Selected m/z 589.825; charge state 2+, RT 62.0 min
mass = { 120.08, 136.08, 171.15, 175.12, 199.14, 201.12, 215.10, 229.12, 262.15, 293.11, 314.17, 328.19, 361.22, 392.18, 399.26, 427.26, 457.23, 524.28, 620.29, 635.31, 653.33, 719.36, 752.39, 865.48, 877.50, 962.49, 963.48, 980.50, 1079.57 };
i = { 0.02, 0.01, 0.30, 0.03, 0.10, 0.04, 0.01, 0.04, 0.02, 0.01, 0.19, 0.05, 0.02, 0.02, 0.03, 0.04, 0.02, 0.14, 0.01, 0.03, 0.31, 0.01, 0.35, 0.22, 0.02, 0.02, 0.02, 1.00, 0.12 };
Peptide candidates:
* VVDLVEYVSR (secure, 99%)
Monoisotopic mass: 1177.6343 Da
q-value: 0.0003
Measured neutral mass: 1177.635 Da
Interpreted peaks: 136.08 (imm Y); 171.15 (a2); 175.12 (y1); 199.14 (b2); 201.12 (int DL-CO); 215.10 (int VD); 229.12 (int DL); 262.15 (y2); 293.11 (int EY); 314.17 (b3); 328.19 (int VDL); 361.22 (y3); 392.18 (int VEY); 399.26 (a4); 427.26 (b4); 457.23 (int DLVE); 524.28 (y4); 635.31 (y5-H2O); 653.33 (y5); 752.39 (y6); 865.48 (y7); 962.49 (y8-H2O); 963.48 (y8-NH3); 980.50 (y8); 1079.57 (y9)

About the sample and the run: The peptides come from proteins digested with trypsin. Measurements were performed with Orbitrap Exploris 480 as the instrument.